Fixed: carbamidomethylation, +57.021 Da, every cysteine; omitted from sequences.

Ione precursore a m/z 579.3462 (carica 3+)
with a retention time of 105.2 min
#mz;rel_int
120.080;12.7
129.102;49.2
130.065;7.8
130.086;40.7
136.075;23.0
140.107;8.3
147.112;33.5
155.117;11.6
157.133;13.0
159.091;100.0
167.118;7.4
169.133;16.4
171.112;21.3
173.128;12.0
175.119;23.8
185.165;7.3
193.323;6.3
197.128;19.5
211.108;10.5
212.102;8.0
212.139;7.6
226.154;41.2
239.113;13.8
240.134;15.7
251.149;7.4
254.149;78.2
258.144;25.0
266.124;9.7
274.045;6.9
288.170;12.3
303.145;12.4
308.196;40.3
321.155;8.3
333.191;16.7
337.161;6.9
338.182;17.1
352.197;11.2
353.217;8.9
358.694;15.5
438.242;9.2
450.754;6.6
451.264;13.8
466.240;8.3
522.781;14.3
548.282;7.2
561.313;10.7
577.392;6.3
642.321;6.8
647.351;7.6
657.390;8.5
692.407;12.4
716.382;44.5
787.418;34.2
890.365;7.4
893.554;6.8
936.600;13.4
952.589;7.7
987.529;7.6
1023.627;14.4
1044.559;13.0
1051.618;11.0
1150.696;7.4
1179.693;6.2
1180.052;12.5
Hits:
* [+26.0157]-LNVAIVRPSIVGASWK [40%]
Neutral mass: 1735.017 Da
Matched peaks:
129.102 y1-H2O
130.086 y1-NH3
140.107 b1
147.112 y1
159.091 imm W
226.154 a2
254.149 b2
333.191 y2
353.217 b3
548.282 y5
647.351 y6
692.407 y13^2

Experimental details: The biological material was derived from Homo sapiens. The sample: strain: OCI-AML5; material: cells. Digest: trypsin. Instrument = Q Exactive HF; fragmentation = HCD.